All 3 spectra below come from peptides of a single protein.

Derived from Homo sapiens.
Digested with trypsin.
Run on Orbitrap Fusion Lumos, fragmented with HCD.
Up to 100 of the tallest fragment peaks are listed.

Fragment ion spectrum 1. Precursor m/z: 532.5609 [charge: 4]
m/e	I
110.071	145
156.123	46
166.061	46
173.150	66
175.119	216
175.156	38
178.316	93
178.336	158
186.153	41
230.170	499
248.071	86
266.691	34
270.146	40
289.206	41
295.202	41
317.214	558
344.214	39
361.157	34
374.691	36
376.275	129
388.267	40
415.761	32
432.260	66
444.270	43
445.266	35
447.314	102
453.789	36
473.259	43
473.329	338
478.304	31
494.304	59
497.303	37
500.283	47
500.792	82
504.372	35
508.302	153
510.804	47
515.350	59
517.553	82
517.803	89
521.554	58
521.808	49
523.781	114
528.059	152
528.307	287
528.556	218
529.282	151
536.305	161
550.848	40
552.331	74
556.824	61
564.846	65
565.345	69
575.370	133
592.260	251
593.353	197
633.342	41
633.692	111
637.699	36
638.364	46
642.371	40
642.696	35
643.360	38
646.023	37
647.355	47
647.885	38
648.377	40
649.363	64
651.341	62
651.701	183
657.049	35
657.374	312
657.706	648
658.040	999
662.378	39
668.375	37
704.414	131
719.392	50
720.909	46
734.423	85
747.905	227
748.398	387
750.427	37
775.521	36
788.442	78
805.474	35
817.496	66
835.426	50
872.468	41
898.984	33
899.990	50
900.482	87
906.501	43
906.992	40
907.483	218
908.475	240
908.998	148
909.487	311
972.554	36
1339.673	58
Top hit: [+229.1629]-NEK[+229.1629]GQLGHGDTK[+229.1629]R
Estimated probability: 0.99
Lower-ranked matches: none in contention
Matched peaks: 110.071: imm. H | 175.119: y1 | 230.170: tag ion | 266.691: y2++ | 317.214: y3++ | 344.214: b1 | 415.761: b3++ | 444.270: b4++ | 445.266: a2 | 473.259: b2 | 500.283: y7++ | 508.302: b5++ | 515.350: y2-NH3 | 528.059: precursor-H2O++++ | 528.307: precursor-NH3++++ | 528.556: precursor-NH3++++ isotope | 552.331: y11+++ | 556.824: y8++ | 564.846: b6++ | 565.345: b6++ isotope | 593.353: b7++ | 649.363: y10++ | 651.701: b12+++ | 747.905: b10++ | 788.442: y5-NH3 | 805.474: y5

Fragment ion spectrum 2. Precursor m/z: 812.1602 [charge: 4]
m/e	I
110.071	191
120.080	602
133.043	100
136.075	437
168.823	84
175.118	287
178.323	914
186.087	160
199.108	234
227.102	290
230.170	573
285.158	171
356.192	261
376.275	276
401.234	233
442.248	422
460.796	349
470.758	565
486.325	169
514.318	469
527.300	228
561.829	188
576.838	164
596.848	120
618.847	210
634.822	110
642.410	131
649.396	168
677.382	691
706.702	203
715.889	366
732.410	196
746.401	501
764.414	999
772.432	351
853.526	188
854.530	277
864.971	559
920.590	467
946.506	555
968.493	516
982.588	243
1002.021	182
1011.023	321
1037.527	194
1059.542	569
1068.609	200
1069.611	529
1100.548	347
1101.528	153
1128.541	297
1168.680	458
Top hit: [+229.1629]-GNLYSFGC[+57.0215]PEYGQLGHNSDGK[+229.1629]FIAR
Estimated probability: 0.99
Lower-ranked matches: none in contention
Matched peaks: 110.071: imm. H | 120.080: imm. F | 133.043: imm. C(cam) | 136.075: imm. Y | 175.118: y1 | 186.087: int GQ | 199.108: int PE-CO | 227.102: int PE | 230.170: tag ion | 356.192: int GQLG | 401.234: b2 | 460.796: y6++ | 486.325: a3 | 514.318: b3 | 561.829: y8++ | 618.847: y9++ | 677.382: b4 | 706.702: y17+++ | 715.889: y11++ | 746.401: b5-H2O | 764.414: b5 | 772.432: y12++ | 864.971: y14++ | 920.590: y6 | 946.506: y15++ | 968.493: b7 | 1002.021: y16-H2O++ | 1011.023: y16++ | 1059.542: y17++ | 1128.541: b8

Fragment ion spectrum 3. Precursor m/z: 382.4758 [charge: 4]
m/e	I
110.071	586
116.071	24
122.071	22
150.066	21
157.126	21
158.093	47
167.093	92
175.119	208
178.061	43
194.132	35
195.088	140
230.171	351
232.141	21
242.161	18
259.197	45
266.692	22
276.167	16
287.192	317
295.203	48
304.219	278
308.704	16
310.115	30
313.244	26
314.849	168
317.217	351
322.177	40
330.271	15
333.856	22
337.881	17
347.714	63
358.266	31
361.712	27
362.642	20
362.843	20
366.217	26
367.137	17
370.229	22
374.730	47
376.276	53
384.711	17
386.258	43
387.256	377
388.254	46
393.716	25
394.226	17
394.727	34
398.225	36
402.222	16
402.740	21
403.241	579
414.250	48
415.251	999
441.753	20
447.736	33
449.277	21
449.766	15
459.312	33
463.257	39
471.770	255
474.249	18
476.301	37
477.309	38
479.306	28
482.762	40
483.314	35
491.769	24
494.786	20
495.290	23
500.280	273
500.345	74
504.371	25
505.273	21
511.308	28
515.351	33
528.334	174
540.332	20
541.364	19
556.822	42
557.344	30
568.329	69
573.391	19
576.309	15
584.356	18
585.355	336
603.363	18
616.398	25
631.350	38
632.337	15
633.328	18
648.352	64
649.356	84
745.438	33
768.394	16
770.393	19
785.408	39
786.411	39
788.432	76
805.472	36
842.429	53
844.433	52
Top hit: [+229.1629]-GQLGHGDTK[+229.1629]R
Estimated probability: 0.99
Lower-ranked matches: none in contention
Matched peaks: 110.071: imm. H | 158.093: y1-NH3 | 167.093: int GH-CO | 175.119: y1 | 195.088: int GH | 230.171: tag ion | 259.197: a1 | 266.692: y2++ | 287.192: b1 | 308.704: y3-NH3++ | 310.115: int HGD | 314.849: y6+++ | 317.217: y3++ | 333.856: y7+++ | 361.712: b5++ | 366.217: y4-NH3++ | 367.137: int GHGD | 374.730: y4++ | 387.256: a2 | 394.727: y5-NH3++ | 398.225: b2-NH3 | 403.241: y5++ | 415.251: b2 | 447.736: b7++ | 459.312: int TK[+229.1629] | 463.257: y6-NH3++ | 471.770: y6++ | 491.769: y7-NH3++ | 500.280: y7++ | 500.345: a3 | 511.308: b3-NH3 | 515.351: y2-NH3 | 528.334: b3 | 556.822: y8++ | 568.329: b4-NH3 | 585.355: b4 | 616.398: y3-NH3 | 805.472: y5

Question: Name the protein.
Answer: Protein RCC2 (RCC2, Q9P258).

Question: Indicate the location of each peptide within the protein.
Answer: NEKGQLGHGDTKR (177-189), GQLGHGDTKR (180-189), GNLYSFGCPEYGQLGHNSDGKFIAR (273-297).

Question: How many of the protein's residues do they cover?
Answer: Coverage = 38/522 residues = 7%.